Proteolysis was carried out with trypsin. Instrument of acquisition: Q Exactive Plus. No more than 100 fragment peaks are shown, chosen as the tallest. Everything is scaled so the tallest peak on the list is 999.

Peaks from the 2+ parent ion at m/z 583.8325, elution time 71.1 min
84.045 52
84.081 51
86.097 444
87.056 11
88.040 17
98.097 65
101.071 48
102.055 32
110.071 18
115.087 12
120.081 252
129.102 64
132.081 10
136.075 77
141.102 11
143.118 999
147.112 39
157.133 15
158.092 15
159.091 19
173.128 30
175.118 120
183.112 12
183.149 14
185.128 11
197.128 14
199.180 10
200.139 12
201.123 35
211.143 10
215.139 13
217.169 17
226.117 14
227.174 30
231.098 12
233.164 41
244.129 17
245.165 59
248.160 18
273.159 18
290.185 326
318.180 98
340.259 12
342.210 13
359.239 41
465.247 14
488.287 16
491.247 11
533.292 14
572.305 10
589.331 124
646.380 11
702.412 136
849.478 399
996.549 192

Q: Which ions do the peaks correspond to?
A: y1 = 175.118; y3 = 359.239; y5 = 589.331; y6 = 702.412; y7 = 849.478; y8 = 996.549; b2 = 318.180; b3 = 465.247; y1-NH3 = 158.092; y3-NH3 = 342.210; y5-NH3 = 572.305; a1 = 143.118; a2 = 290.185; internal IA-CO = 157.133; internal IA = 185.128; internal LT-H2O = 197.128; internal LT = 215.139; internal TE = 231.098; internal FLTE = 491.247; Imm-E-H2O = 84.045; Imm-L/I = 86.097; Imm-E = 102.055; Imm-F = 120.081

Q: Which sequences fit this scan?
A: [+57.0215]-IFFLTEIAR
Match confidence: good, 85%